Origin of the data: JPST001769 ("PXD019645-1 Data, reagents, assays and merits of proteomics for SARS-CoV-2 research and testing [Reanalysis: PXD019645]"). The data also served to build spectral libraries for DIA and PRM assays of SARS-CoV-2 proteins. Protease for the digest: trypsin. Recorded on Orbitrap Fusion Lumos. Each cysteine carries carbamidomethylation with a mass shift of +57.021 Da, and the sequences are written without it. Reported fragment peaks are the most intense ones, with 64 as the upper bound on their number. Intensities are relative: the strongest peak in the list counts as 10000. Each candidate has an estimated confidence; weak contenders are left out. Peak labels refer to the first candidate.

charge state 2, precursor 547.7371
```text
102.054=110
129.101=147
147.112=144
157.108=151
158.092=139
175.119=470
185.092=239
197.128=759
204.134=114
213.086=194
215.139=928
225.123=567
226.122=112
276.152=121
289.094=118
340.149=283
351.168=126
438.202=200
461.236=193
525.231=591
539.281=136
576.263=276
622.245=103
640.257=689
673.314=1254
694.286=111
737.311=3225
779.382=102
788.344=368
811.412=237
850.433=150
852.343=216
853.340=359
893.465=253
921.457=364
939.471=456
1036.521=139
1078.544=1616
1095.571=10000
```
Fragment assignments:
147.112 → y1 +K
204.134 → y2 +G
351.168 → y3 +M[+15.9949]
438.202 → y4 +S
525.231 → y5 +S
640.257 → y6 +D
737.311 → y7 +P
852.343 → y8 +D
129.101 → y1-H2O
461.236 → y5-CH4SO
576.263 → y6-CH4SO
622.245 → y6-H2O
673.314 → y7-CH4SO
788.344 → y8-CH4SO
225.123 → b2-H2O
340.149 → b3-H2O
102.054 → a1
215.139 → a2
First choice: ELDPDSSM[+15.9949]GK 99%
Elemental formula: C43H71N11O20S | Theoretical neutral mass: 1093.4598 Da | Precursor mass error: -0.1 ppm | Matched intensity: 37% | Backbone bonds with an ion: 8 of 9 | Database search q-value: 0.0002 | Residues whose order the peaks leave open: E1-L2